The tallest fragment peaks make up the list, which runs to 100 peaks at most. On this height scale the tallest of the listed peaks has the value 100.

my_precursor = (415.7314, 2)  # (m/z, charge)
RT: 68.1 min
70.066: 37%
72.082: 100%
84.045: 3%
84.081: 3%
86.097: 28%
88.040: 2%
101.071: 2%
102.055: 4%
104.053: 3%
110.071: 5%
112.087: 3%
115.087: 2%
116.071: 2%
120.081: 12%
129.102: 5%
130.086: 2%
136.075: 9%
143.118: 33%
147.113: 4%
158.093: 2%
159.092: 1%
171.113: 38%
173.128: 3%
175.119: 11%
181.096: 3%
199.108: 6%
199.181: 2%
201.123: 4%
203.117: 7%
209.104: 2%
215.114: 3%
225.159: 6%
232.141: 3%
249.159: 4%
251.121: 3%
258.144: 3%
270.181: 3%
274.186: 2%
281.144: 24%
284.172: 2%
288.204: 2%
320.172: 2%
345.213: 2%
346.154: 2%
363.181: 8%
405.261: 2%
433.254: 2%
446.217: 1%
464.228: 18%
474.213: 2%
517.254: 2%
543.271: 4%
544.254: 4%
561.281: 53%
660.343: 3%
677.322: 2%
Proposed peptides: {"GLVPTMGR": 0.99}
Mods: none; Molecular formula: C35H63N11O10S; Share of listed intensity explained: 78%; Bonds covered: 6 of 7; Observed mass: 829.448 Da; Order taken from the database: G1-L2
Peaks accounted for: {"immonium V": 72.082, "y5": 561.281, "b2": 171.113, "immonium P": 70.066, "a2": 143.118, "immonium L/I": 86.097, "y5++": 281.144, "y4": 464.228, "y1": 175.119, "y3": 363.181, "PT internal": 199.108, "y5-H2O": 543.271, "y5-NH3": 544.254, "y2-NH3": 215.114, "PT-H2O internal": 181.096, "y6": 660.343, "b3": 270.181, "immonium M": 104.053, "y2": 232.141, "immonium R-NH3": 112.087, "y1-NH3": 158.093, "y3-NH3": 346.154, "y4-H2O": 446.217}

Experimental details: Biological source: Glycine max. Experimental condition: material: leaf; setting: growth chamber, vermiculite; time: 28 days after planting. Digestion: trypsin. Spectra were acquired on Q Exactive HF.